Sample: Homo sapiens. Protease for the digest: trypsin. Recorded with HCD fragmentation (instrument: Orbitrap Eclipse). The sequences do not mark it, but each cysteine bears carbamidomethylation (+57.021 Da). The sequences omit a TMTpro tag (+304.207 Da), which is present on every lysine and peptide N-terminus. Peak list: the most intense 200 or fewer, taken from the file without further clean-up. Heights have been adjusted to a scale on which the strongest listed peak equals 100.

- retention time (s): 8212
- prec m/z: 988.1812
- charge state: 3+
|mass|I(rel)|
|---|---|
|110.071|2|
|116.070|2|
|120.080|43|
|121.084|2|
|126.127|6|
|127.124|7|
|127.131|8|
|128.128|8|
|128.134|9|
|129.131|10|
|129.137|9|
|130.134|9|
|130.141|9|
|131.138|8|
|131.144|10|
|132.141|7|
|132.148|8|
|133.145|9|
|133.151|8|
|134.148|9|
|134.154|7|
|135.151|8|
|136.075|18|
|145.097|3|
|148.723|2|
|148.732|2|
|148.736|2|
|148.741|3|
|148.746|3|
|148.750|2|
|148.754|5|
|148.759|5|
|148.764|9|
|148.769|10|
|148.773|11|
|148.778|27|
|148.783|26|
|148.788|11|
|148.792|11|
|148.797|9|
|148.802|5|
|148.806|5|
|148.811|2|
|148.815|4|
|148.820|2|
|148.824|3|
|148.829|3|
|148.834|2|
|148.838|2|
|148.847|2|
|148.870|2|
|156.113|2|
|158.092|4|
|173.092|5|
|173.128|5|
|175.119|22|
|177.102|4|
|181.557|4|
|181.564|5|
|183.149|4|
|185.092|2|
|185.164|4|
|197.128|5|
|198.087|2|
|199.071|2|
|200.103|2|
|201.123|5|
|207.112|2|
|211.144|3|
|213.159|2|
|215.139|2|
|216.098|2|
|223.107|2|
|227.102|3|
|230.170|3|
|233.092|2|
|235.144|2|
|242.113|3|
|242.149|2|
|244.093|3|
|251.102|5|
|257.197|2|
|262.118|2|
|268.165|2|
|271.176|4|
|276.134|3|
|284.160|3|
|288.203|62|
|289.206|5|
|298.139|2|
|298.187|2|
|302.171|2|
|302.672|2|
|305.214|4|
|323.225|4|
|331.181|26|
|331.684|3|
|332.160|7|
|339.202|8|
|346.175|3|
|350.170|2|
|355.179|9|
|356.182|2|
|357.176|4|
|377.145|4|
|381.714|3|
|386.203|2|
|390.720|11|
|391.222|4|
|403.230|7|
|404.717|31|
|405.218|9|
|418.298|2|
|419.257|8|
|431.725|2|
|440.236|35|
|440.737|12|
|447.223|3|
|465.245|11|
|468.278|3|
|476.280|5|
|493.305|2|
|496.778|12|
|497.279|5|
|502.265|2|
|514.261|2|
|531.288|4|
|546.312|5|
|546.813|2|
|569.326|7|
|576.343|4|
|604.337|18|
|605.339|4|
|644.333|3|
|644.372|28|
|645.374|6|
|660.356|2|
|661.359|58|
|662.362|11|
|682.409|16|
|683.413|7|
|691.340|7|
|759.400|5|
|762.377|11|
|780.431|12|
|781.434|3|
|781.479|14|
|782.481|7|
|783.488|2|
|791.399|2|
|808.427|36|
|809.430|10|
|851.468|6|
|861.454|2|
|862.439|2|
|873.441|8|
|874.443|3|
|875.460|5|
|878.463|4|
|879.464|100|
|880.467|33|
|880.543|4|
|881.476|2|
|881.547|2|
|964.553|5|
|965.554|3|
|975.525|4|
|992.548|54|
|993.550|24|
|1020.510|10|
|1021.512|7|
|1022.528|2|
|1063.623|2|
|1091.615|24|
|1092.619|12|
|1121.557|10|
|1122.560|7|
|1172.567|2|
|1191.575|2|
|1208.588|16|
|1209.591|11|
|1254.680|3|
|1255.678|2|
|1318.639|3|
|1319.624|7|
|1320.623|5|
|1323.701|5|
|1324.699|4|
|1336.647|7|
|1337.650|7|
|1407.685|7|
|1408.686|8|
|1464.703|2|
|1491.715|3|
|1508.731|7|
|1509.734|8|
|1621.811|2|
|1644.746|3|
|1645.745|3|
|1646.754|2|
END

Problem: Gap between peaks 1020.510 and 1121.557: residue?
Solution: For a gap of 101.047, the match is threonine (T), with residue mass 101.048.

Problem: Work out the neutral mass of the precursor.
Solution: Neutral mass: 2961.522 Da; formula: (m/z − 1.00728) × 3.

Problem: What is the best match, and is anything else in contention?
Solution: {"NGQGFALVYSITAQSTFNDLQDLR": 0.99}

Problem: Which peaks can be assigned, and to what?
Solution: y1 at 175.119; y2 at 288.203; y3 at 403.230; y4 at 531.288; y5 at 644.372; y6 at 759.400; y7 at 873.441; y8 at 1020.510; y9 at 1121.557; y10 at 1208.588; y11 at 1336.647; y12 at 1407.685; y13 at 1508.731; y14 at 1621.811; b1 at 419.257; b2 at 476.280; b3 at 604.337; b4 at 661.359; b5 at 808.427; b6 at 879.464; b7 at 992.548; b8 at 1091.615; b9 at 1254.680; y1-NH3 at 158.092; y2-NH3 at 271.176; y3-NH3 at 386.203; y4-NH3 at 514.261; y11-H2O at 1318.639; y11-NH3 at 1319.624; y13-NH3 at 1491.715; b4-NH3 at 644.333; b5-NH3 at 791.399; b6-H2O at 861.454; b6-NH3 at 862.439; b7-NH3 at 975.525; b10-H2O at 1323.701; a3 at 576.343; a5 at 780.431; a6 at 851.468; a7 at 964.553; a8 at 1063.623; internal TA-CO at 145.097; internal TA at 173.092; internal SI-CO at 173.128; internal LV-CO at 185.164; internal IT-H2O at 197.128; internal QS-H2O at 198.087; internal AQ at 200.103; internal SI at 201.123; internal LV at 213.159; internal IT at 215.139; internal QS at 216.098; internal YS-CO at 223.107; internal YS-H2O at 233.092; internal LQ at 242.149; internal QD at 244.093; internal YS at 251.102; internal FN at 262.118; internal GFA at 276.134; internal SIT-H2O at 284.160; internal SIT at 302.171; internal VYS-H2O at 332.160; internal VYS at 350.170; internal DLQ at 357.176; internal FND at 377.145; immonium F at 120.080; immonium Y at 136.075; tag ion at 305.214; tag reporter at 126.127; tag reporter at 127.124; tag reporter at 127.131; tag reporter at 128.128; tag reporter at 128.134; tag reporter at 129.131; tag reporter at 129.137; tag reporter at 130.134; tag reporter at 130.141; tag reporter at 131.138; tag reporter at 131.144; tag reporter at 132.141; tag reporter at 132.148; tag reporter at 133.145; tag reporter at 133.151; tag reporter at 134.148; tag reporter at 134.154; tag reporter at 135.151; immonium F M+1 at 121.084; y2 M+1 at 289.206; b3 M+1 at 605.339; y5 M+1 at 645.374; b4 M+1 at 662.362; a5 M+1 at 781.434; b5 M+1 at 809.430; y7 M+1 at 874.443; b6 M+1 at 880.467; b6 M+2 at 881.476; a7 M+1 at 965.554; b7 M+1 at 993.550; y8 M+1 at 1021.512; b8 M+1 at 1092.619; y9 M+1 at 1122.560; y10 M+1 at 1209.591; b9 M+1 at 1255.678; y11-NH3 M+1 at 1320.623; b10-H2O M+1 at 1324.699; y11 M+1 at 1337.650; y12 M+1 at 1408.686; y13 M+1 at 1509.734

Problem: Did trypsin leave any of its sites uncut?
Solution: No missed cleavages.

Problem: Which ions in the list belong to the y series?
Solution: y1, y2, y3, y4, y5, y6, y7, y8, y9, y10, y11, y12, y13 and y14.

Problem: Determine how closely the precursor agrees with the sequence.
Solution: Using the theoretical m/z of 988.1792, one obtains an error of +2.1 ppm.